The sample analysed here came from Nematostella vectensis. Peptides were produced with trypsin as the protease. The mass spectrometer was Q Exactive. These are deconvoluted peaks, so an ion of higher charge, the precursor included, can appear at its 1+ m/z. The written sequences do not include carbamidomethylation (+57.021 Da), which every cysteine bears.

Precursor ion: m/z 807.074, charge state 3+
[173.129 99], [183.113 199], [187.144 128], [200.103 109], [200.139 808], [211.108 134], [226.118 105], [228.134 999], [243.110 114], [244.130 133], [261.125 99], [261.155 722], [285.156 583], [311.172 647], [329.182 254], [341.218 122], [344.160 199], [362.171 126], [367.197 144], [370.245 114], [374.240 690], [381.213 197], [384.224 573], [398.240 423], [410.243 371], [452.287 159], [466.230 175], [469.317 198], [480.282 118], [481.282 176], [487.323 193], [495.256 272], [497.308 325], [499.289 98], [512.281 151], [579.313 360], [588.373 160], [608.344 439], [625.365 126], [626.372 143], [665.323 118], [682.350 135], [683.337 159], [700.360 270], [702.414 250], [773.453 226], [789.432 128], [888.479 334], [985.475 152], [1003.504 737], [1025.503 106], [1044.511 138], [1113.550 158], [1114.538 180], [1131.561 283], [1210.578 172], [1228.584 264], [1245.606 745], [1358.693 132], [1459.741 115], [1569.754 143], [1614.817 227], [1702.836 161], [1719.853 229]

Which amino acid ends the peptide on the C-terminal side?
The residue is lysine (K).

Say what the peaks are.
y2+ at 261.16 | y3+ at 374.24 | y4+ at 487.32 | y5+ at 588.37 | y6+ at 702.41 | y7+ at 773.45 | y8+ at 888.48 | y9+ at 1003.50 | y10+ at 1131.56 | y11+ at 1245.61 | y12+ at 1358.69 | y13+ at 1459.74 | y15+ at 1719.85 | b2+ at 228.13 | b3+ at 329.18 | b5+ at 499.29 | b7+ at 700.36 | y2-NH3+ at 244.13 | y4-H2O+ at 469.32 | y10-H2O+ at 1113.55 | y10-NH3+ at 1114.54 | y11-NH3+ at 1228.58 | y15-NH3+ at 1702.84 | b2-NH3+ at 211.11 | b3-H2O+ at 311.17 | b4-H2O+ at 410.24 | b5-H2O+ at 481.28 | b7-H2O+ at 682.35 | b7-NH3+ at 683.34 | a2+ at 200.14 | NQ internal at 243.11 | PY internal at 261.13 | VAN internal at 285.16 | IIN internal at 341.22 | PYT-H2O internal at 344.16 | PYT internal at 362.17

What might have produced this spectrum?
1. NLTVANSPYTINQDDANTIINK (confidence 99%)